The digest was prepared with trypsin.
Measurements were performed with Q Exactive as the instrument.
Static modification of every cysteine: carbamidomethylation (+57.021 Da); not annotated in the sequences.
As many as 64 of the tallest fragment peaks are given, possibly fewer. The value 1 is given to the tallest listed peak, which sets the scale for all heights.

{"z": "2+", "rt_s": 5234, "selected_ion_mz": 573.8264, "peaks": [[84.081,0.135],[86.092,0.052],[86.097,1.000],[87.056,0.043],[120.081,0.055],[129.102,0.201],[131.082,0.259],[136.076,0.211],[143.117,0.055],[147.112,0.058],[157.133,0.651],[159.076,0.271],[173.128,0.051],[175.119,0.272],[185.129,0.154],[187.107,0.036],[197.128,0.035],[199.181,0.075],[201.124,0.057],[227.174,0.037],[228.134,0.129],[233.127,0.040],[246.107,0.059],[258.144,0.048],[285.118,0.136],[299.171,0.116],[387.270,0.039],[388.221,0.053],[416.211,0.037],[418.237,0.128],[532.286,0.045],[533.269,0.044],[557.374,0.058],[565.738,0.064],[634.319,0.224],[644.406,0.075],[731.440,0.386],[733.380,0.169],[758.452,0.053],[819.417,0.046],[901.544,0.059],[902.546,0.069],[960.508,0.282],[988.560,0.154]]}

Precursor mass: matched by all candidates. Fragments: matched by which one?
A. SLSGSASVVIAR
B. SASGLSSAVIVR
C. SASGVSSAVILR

B: SASGLSSAVIVR. The number of matched b and y ions is 4 for A, 10 for B and 5 for C.

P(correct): 0.99
Peak identities:
ion	m/z
L/I immonium	86.10
a2	131.08
b2	159.08
int LS-CO	173.13
y1	175.12
int LS	201.12
b3	246.11
int SGL	258.14
b4-H2O	285.12
y3	387.27
b5	416.21
y5	557.37
y6	644.41
y7	731.44
y9	901.54
y10	988.56
Probable second peptide in the scan: AIGGLVTDGSVR, charge 2, m/z 572.82; its peaks: b2 185.13, b4 299.17, y4 418.24, y5 533.27, y7 733.38, y10 960.51